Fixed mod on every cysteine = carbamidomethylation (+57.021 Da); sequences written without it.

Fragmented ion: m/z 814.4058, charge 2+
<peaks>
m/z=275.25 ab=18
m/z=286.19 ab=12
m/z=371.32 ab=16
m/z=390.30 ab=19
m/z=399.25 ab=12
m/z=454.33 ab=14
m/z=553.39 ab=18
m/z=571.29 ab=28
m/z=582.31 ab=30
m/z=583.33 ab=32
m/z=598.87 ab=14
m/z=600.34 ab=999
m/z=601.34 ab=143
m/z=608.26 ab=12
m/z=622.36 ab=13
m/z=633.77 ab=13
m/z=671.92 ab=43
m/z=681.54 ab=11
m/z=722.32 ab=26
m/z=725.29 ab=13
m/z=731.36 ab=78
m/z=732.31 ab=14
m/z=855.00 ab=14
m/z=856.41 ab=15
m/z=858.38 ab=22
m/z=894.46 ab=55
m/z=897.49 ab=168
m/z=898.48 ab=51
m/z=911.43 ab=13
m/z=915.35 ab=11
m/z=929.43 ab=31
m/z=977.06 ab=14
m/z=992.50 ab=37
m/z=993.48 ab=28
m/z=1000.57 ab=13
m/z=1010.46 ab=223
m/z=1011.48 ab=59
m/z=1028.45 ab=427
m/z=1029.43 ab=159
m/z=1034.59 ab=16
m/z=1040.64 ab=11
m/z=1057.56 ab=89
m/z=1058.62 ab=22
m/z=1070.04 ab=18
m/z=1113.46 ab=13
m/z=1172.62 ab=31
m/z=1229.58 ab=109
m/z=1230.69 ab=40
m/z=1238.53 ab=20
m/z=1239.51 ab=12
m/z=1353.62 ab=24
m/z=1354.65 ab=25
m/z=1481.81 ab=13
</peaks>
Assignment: VADIGDCPTVPIDQK
ID confidence: high
Lower-ranked matches: n/a
Mods: only the fixed ones
Elemental formula: C69H114N18O25S
Explained intensity: 83%
Backbone bonds with an ion: 8 of 14
Protein match: Agmatinase (B9G79_02290, A0A1Z3N4S1)
Precursor neutral mass: 1626.797 Da
Fragment assignments:
<peaks>
m/z=275.25 ab=18 label=?
m/z=286.19 ab=12 label=?
m/z=371.32 ab=16 label=?
m/z=390.30 ab=19 label=?
m/z=399.25 ab=12 label=?
m/z=454.33 ab=14 label=?
m/z=553.39 ab=18 label=?
m/z=571.29 ab=28 label=b6
m/z=582.31 ab=30 label=y5-H2O
m/z=583.33 ab=32 label=y5-NH3
m/z=598.87 ab=14 label=?
m/z=600.34 ab=999 label=y5
m/z=601.34 ab=143 label=y5+i
m/z=608.26 ab=12 label=?
m/z=622.36 ab=13 label=?
m/z=633.77 ab=13 label=?
m/z=671.92 ab=43 label=y12^2
m/z=681.54 ab=11 label=?
m/z=722.32 ab=26 label=?
m/z=725.29 ab=13 label=?
m/z=731.36 ab=78 label=b7
m/z=732.31 ab=14 label=b7+i
m/z=855.00 ab=14 label=?
m/z=856.41 ab=15 label=?
m/z=858.38 ab=22 label=?
m/z=894.46 ab=55 label=?
m/z=897.49 ab=168 label=y8
m/z=898.48 ab=51 label=y8+i
m/z=911.43 ab=13 label=b9-H2O
m/z=915.35 ab=11 label=?
m/z=929.43 ab=31 label=b9
m/z=977.06 ab=14 label=?
m/z=992.50 ab=37 label=?
m/z=993.48 ab=28 label=?
m/z=1000.57 ab=13 label=?
m/z=1010.46 ab=223 label=b10-H2O
m/z=1011.48 ab=59 label=?
m/z=1028.45 ab=427 label=b10
m/z=1029.43 ab=159 label=b10+i
m/z=1034.59 ab=16 label=?
m/z=1040.64 ab=11 label=?
m/z=1057.56 ab=89 label=y9
m/z=1058.62 ab=22 label=y9+i
m/z=1070.04 ab=18 label=?
m/z=1113.46 ab=13 label=?
m/z=1172.62 ab=31 label=y10
m/z=1229.58 ab=109 label=y11
m/z=1230.69 ab=40 label=y11+i
m/z=1238.53 ab=20 label=?
m/z=1239.51 ab=12 label=?
m/z=1353.62 ab=24 label=b13
m/z=1354.65 ab=25 label=b13+i
m/z=1481.81 ab=13 label=?
</peaks>

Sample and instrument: Conditions of this sample: organism: Bdellovibrio bacteriovorus; material: cells; extract: sucrose gradient top fraction (soluble cytosolic proteins); method: LTQ Orbitrap Velos, CID, 120 min stepped gradient. The proteins were cleaved with trypsin. For these spectra the fragmentation method was CID. The fragment scans are low resolution (about ±0.5 m/z).